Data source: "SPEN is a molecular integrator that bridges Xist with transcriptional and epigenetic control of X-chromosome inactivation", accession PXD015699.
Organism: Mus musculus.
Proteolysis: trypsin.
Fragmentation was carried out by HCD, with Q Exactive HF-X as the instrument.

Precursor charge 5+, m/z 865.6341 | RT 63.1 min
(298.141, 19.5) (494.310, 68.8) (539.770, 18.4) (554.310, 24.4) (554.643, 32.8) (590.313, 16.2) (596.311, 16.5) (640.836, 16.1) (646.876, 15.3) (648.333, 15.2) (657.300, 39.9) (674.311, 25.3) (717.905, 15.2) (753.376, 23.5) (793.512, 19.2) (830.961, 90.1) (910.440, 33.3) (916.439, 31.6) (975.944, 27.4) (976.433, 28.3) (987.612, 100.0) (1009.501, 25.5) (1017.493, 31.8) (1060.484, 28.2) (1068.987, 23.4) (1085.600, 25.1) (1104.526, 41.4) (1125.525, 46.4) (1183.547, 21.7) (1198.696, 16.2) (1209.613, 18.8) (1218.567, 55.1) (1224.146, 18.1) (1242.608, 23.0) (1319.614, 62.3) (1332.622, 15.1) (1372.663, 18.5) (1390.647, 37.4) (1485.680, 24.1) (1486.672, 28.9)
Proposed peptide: GLEPPEEEKNPYKEVYTDMWVEPEAAAYAPPPPAKKPR (confidence 60%)
Neutral mass: 4323.134 Da
Annotation: y9 987.612 | y16++ 830.961 | y9++ 494.310 | b20++ 1218.567 | b19++ 1125.525 | y16+++ iso1 554.643 | b9 1009.501 | y16+++ 554.310 | int(PEA) 298.141 | y7 793.512 | y12++ 646.876 | y14++ 717.905 | b22++ 1332.622